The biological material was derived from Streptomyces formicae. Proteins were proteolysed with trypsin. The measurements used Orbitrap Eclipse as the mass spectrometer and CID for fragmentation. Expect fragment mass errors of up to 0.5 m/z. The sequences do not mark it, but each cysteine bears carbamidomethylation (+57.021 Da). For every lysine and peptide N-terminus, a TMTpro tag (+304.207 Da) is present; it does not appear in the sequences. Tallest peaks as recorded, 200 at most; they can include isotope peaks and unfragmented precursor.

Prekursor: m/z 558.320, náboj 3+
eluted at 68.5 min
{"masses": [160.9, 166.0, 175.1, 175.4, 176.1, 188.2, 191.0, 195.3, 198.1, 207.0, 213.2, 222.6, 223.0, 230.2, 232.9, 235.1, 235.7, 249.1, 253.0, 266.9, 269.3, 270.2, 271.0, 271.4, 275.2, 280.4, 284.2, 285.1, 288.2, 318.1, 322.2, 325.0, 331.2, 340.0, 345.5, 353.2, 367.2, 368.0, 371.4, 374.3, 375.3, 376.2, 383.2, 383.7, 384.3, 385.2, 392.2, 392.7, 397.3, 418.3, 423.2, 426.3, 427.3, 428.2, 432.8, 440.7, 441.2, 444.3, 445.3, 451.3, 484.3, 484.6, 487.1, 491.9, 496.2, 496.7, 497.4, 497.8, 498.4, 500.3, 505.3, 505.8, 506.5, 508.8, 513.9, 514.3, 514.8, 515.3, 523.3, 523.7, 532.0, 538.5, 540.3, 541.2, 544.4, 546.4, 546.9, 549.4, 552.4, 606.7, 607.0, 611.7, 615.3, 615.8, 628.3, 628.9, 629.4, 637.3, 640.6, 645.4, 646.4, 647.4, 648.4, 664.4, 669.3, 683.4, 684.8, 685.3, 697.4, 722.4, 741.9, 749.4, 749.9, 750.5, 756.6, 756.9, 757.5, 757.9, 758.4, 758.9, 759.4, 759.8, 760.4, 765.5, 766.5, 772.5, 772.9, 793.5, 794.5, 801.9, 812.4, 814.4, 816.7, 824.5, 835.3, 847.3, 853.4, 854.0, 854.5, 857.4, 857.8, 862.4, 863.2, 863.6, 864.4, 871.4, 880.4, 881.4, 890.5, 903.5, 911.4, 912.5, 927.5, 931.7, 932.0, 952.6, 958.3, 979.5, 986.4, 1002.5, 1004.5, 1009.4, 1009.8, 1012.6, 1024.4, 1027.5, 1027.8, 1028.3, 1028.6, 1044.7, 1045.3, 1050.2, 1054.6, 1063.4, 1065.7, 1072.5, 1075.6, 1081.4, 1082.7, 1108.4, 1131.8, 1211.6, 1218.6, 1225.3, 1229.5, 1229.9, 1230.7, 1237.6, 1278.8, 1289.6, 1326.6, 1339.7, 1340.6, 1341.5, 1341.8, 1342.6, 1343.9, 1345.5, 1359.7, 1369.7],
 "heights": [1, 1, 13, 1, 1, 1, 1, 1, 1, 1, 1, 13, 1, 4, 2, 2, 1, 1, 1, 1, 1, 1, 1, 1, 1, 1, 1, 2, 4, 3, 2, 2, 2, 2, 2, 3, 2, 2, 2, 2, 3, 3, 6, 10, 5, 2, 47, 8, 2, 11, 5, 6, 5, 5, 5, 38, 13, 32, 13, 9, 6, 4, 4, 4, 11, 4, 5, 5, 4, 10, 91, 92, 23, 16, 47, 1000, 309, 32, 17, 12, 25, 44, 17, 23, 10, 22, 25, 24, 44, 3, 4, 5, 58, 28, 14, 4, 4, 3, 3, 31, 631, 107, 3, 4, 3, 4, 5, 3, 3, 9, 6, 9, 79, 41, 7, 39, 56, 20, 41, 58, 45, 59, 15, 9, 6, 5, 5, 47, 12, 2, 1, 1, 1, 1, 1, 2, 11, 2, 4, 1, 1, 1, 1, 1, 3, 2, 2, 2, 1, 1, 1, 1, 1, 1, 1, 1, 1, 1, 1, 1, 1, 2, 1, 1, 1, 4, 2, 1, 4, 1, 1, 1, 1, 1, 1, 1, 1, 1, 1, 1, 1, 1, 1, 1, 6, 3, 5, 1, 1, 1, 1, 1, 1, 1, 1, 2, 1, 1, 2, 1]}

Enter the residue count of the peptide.
Length: 11 residues.

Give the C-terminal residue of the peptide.
Arginine, R.

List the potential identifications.
  ILDFPHSDLRR: confident, 99%

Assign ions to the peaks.
514.3 is y8++ or b6++, 646.4 is y5+ or b3+, 505.3 is y8-H2O++ or b6-H2O++, 749.9 is b10++, 615.3 is b8++, 392.2 is y6++, 793.5 is b4+, 552.4 is p-H2O+++, 440.7 is y7++, 444.3 is y3+, 541.2 is y4-H2O+, 445.3 is y3+ isotope, 794.5 is b4+ isotope

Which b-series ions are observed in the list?
b4, b8 and b10.

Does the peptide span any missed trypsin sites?
1 missed: after R10.